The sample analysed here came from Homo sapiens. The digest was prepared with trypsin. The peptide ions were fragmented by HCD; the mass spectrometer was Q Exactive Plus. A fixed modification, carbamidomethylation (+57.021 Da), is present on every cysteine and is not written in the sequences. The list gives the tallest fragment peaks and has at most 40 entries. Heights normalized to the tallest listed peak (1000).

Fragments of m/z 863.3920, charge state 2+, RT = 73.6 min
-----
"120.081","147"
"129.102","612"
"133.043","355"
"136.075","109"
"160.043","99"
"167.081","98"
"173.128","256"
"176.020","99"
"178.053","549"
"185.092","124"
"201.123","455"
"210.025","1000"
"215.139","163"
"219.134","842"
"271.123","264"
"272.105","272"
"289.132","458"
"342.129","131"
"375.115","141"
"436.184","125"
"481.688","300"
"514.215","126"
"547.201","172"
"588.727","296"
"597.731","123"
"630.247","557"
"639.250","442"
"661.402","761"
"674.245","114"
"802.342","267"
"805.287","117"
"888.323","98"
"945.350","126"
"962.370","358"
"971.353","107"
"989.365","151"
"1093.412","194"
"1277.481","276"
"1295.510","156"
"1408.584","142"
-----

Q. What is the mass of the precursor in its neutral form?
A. 1724.769 Da = 2 × (m/z − 1.00728).

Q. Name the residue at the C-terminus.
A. Valine, V.

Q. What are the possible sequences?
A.
#1 CKPEDTACMTTLVTV (confidence 90%)

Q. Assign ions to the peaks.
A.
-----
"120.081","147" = unknown
"129.102","612" = unknown
"133.043","355" = a_1
"136.075","109" = unknown
"160.043","99" = unknown
"167.081","98" = unknown
"173.128","256" = unknown
"176.020","99" = unknown
"178.053","549" = unknown
"185.092","124" = unknown
"201.123","455" = y_2-18
"210.025","1000" = unknown
"215.139","163" = TL internal
"219.134","842" = y_2
"271.123","264" = b_2-18
"272.105","272" = b_2-17
"289.132","458" = b_2
"342.129","131" = PED internal
"375.115","141" = unknown
"436.184","125" = unknown
"481.688","300" = b_8^2
"514.215","126" = PEDTA internal
"547.201","172" = b_9^2
"588.727","296" = b_10-18^2
"597.731","123" = b_10^2
"630.247","557" = b_5
"639.250","442" = b_11-18^2
"661.402","761" = unknown
"674.245","114" = PEDTAC internal
"802.342","267" = b_7
"805.287","117" = unknown
"888.323","98" = unknown
"945.350","126" = b_8-17
"962.370","358" = b_8
"971.353","107" = unknown
"989.365","151" = unknown
"1093.412","194" = b_9
"1277.481","276" = b_11-18
"1295.510","156" = b_11
"1408.584","142" = b_12
-----

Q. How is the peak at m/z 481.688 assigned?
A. The signal at m/z 481.688 is annotated b_8^2: the first 8 residues (CKPEDTAC), charge 2+.

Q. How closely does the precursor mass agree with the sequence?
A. Calculated m/z 863.3964 implies an error of -5.1 ppm.

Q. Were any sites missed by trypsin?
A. Missed sites: 0.